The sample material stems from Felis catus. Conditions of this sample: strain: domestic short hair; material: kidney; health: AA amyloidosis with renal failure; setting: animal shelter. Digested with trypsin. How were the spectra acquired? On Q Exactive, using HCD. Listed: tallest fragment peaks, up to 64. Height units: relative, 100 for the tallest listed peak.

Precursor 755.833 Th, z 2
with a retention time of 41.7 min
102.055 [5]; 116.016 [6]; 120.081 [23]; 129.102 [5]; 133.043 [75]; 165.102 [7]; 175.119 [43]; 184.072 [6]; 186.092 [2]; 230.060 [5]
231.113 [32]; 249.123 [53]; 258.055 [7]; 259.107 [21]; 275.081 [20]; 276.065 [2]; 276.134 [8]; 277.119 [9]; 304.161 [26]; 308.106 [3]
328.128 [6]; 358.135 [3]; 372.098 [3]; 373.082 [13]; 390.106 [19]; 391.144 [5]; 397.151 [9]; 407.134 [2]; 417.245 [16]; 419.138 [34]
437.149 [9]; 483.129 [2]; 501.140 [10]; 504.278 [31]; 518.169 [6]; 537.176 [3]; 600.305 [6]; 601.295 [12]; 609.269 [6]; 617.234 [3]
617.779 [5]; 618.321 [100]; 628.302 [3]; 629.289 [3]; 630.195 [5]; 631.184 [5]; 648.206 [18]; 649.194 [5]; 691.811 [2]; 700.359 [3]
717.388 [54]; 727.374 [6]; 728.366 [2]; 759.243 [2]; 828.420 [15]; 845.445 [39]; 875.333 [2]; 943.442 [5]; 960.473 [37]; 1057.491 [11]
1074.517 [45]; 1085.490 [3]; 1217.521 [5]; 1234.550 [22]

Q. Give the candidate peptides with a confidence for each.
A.
* EFC(cam)NDQVNSLER [99%]

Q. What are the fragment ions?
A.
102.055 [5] a1; 116.016 [6] unknown; 120.081 [23] immonium F; 129.102 [5] unknown; 133.043 [75] immonium C(cam); 165.102 [7] unknown; 175.119 [43] y1; 184.072 [6] unknown; 186.092 [2] unknown; 230.060 [5] unknown
231.113 [32] unknown; 249.123 [53] a2; 258.055 [7] unknown; 259.107 [21] b2-H2O; 275.081 [20] internal C(cam)N; 276.065 [2] unknown; 276.134 [8] unknown; 277.119 [9] b2; 304.161 [26] y2; 308.106 [3] internal FC(cam)
328.128 [6] unknown; 358.135 [3] internal NDQ; 372.098 [3] unknown; 373.082 [13] unknown; 390.106 [19] internal C(cam)ND; 391.144 [5] unknown; 397.151 [9] unknown; 407.134 [2] unknown; 417.245 [16] y3; 419.138 [34] b3-H2O
437.149 [9] b3; 483.129 [2] unknown; 501.140 [10] unknown; 504.278 [31] y4; 518.169 [6] internal C(cam)NDQ; 537.176 [3] internal FC(cam)ND; 600.305 [6] y5-H2O; 601.295 [12] y5-NH3; 609.269 [6] y10-NH3 2+; 617.234 [3] unknown
617.779 [5] y10 2+; 618.321 [100] y5; 628.302 [3] unknown; 629.289 [3] unknown; 630.195 [5] unknown; 631.184 [5] unknown; 648.206 [18] b5-H2O; 649.194 [5] b5-NH3; 691.811 [2] unknown; 700.359 [3] y6-NH3
717.388 [54] y6; 727.374 [6] unknown; 728.366 [2] unknown; 759.243 [2] unknown; 828.420 [15] y7-NH3; 845.445 [39] y7; 875.333 [2] b7-H2O; 943.442 [5] y8-NH3; 960.473 [37] y8; 1057.491 [11] y9-NH3
1074.517 [45] y9; 1085.490 [3] unknown; 1217.521 [5] y10-NH3; 1234.550 [22] y10

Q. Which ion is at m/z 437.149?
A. That's b3 at m/z 437.149, in other words the first 3 residues (EFC), charge 1+.

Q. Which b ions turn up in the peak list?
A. b2 and b3.

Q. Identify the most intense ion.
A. At m/z 618.321: y5, corresponding to the last 5 residues (NSLER), charge 1+.